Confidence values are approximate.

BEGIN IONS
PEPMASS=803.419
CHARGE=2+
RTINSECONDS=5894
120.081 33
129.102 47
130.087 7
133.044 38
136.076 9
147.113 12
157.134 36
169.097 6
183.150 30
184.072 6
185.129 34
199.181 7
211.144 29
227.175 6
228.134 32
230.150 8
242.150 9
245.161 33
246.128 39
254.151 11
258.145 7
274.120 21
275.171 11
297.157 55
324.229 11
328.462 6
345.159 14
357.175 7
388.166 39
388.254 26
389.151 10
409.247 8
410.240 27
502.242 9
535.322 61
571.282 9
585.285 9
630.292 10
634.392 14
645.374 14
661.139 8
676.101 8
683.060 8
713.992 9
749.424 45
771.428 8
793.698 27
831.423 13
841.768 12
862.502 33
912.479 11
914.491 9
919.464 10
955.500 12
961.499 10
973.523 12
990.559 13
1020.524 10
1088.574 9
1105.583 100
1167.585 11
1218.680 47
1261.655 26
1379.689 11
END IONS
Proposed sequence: [Carbamyl]-ALC[Carbamidomethyl]IDQLDVFLQK, probability 0.99
Modified residues: carbamylation on the N-terminus and carbamidomethylation on C3
Ion assignments: 147.113 is y1, 275.171 is y2, 388.254 is y3, 535.322 is y4, 634.392 is y5, 749.424 is y6, 862.502 is y7, 990.559 is y8, 1105.583 is y9, 1218.680 is y10, 228.134 is b2, 388.166 is b3, 129.102 is y1-H2O, 130.087 is y1-NH3, 258.145 is y2-NH3, 357.175 is int(IDQ), 389.151 is int(C[Carbamidomethyl]ID), 120.081 is immonium F, 133.044 is immonium C(cam)

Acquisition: The sample was obtained from Homo sapiens. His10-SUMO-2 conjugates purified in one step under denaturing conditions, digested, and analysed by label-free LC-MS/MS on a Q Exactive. Digested with trypsin. How were the ions fragmented? By HCD.